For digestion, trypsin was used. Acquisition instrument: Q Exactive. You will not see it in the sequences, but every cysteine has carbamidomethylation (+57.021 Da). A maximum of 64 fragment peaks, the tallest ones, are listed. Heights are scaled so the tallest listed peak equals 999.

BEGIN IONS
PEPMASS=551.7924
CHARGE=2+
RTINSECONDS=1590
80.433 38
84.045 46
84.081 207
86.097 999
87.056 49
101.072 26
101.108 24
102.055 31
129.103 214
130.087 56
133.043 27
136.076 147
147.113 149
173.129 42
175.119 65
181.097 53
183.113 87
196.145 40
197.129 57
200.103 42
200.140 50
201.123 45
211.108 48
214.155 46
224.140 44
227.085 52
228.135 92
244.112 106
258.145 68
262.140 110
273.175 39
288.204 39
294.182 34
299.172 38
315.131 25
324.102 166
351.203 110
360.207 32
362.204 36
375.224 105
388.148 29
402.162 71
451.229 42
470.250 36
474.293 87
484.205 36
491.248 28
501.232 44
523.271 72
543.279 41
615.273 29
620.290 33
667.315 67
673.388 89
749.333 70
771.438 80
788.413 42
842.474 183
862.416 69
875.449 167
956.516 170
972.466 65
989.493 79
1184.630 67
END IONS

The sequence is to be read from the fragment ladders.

The precursor is at m/z 551.7924, its charge is 2+, and its neutral mass is 1101.570 Da.

y series, read from the C-terminus, starting from water plus a proton (19.018):
y1 147.113: +128.095 = K
y2 262.140: +115.027 = D
y3 375.224: +113.084 = L/I
y4 474.293: +99.069 = V
y6 673.388: +199.095 = a gap that could be A + Q
y7 788.413: +115.025 = maybe D
y8 875.449: +87.036 = S
y9 989.493: +114.044 = N
From the final y ion to the full peptide (MH+): 113.08 = L/I

From a start of one proton (1.007), the b ions read from the N-terminal end:
b2 228.135: +227.128 = a gap that could be A + R, or L/I + N, or Q + V
b? 501.232: +273.097 = a gap that could be C(+57.02) + L/I, or S + W

From b 501.232, y 673.388 and the neutral mass: 71.04 = A
From b 501.232, y 474.293 and the neutral mass: 128.06 = Q

Sequence with mass gaps: LNS[115.025 Da]AQVLDK. L = Leu or Ile.

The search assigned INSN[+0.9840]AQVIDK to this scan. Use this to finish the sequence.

- N[+0.9840]: calculated 115.027, observed 115.025
The peptide's calculated mass is 1101.567 Da.

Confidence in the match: 0.99
Ions assigned: {"immonium Q-NH3": 84.045, "immonium K-NH3": 84.081, "immonium L/I": 86.097, "immonium N": 87.056, "immonium Q": 101.072, "immonium K": 101.108, "y1-H2O": 129.103, "y1-NH3": 130.087, "y1": 147.113, "AQ internal": 200.103, "a2": 200.140, "b2-NH3": 211.108, "b2": 228.135, "y2": 262.140, "AQV internal": 299.172, "N[+0.9840]AQ internal": 315.131, "y3": 375.224, "NSN[+0.9840]A internal": 388.148, "SN[+0.9840]AQ internal": 402.162, "y4": 474.293, "b5-NH3": 484.205, "b5": 501.232, "prec-NH3++": 543.279, "y6": 673.388, "y7": 788.413, "y8": 875.449, "y9-NH3": 972.466, "y9": 989.493}